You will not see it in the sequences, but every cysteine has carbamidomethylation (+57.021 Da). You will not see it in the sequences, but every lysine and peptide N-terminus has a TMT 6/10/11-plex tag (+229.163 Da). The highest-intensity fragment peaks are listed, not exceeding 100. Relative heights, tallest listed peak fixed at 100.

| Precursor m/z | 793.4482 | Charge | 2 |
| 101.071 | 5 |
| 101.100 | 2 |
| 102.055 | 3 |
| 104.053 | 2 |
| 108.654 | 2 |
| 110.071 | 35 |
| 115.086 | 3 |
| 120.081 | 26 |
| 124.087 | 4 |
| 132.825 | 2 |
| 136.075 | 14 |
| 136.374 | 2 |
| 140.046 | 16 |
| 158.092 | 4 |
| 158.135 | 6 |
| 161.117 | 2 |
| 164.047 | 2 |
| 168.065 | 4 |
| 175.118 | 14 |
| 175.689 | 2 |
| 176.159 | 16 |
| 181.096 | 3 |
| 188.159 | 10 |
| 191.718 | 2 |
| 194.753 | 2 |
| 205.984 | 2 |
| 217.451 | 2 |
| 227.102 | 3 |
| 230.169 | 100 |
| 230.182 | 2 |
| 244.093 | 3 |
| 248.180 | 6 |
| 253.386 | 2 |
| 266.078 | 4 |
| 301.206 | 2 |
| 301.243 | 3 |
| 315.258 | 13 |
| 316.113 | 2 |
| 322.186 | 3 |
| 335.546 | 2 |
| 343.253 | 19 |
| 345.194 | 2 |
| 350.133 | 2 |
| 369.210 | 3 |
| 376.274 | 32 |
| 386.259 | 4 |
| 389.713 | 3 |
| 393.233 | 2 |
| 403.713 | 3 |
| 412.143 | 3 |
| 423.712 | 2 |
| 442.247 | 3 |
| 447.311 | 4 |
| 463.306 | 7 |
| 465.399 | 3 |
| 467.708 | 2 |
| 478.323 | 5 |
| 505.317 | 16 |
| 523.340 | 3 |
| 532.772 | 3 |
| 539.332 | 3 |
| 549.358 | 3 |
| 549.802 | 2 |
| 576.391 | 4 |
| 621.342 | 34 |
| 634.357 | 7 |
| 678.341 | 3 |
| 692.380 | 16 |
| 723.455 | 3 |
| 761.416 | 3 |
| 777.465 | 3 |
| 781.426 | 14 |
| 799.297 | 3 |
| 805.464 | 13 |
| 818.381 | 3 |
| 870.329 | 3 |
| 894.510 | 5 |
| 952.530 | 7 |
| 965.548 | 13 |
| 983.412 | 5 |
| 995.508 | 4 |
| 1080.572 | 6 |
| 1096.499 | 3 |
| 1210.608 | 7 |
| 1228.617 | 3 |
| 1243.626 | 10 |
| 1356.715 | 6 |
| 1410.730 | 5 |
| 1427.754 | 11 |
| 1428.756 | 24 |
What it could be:
#1 LYDALFEEK - 0.99
Chemical formula: C69[13C]8H118N12[15N]2O21
Theoretical neutral mass: 1584.8805 Da
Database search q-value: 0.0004
Stretches of unproven order: none
Ion assignments: immonium E at 102.055, immonium F at 120.081, immonium Y at 136.075, tag ion at 230.169, a1 at 315.258, b1 at 343.253, internal-YDA at 350.133, y1 at 376.274, a2 at 478.323, y2 at 505.317, b3 at 621.342, y3 at 634.357, b4 at 692.380, a5 at 777.465, y4 at 781.426, b5 at 805.464, y5 at 894.510, b6 at 952.530, y6 at 965.548, y7 at 1080.572, b8 at 1210.608, y8 at 1243.626

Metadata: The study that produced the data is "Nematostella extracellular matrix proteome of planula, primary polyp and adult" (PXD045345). The sample material stems from Nematostella vectensis. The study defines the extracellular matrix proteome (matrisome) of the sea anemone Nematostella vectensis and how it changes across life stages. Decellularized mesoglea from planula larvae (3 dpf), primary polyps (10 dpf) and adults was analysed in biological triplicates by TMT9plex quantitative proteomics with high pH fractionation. Sample conditions: material: decellularized mesoglea (extracellular matrix). Peptides were produced with trypsin as the protease. Instrument = Q Exactive.